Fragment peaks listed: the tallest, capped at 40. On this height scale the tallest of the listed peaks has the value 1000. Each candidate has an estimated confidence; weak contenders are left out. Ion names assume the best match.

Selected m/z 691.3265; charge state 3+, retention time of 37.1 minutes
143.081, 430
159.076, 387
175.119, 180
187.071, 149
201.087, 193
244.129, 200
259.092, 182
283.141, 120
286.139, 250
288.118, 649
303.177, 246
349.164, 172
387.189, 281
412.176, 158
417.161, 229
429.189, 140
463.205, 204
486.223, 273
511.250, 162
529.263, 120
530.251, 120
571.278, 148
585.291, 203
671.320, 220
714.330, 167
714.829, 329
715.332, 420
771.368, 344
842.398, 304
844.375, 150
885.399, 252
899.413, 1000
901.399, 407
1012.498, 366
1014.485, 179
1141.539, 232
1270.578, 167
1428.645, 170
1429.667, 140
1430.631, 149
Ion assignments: none made
Peptide call: no confident match
Neutral mass: 2070.958 Da

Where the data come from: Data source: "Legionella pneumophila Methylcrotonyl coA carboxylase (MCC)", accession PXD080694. Species in the dataset: Legionella pneumophila subsp. pneumophila and Legionella pneumophila subsp. pneumophila str. Philadelphia 1. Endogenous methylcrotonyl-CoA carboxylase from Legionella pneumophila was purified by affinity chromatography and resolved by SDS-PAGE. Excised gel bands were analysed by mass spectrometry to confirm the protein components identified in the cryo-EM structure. Recorded for this sample: strain: Philadelphia 1 (ATCC 33152); extract: StrepXT affinity purification, SDS-PAGE gel band. Digest: trypsin. Measured on Orbitrap Exploris 240.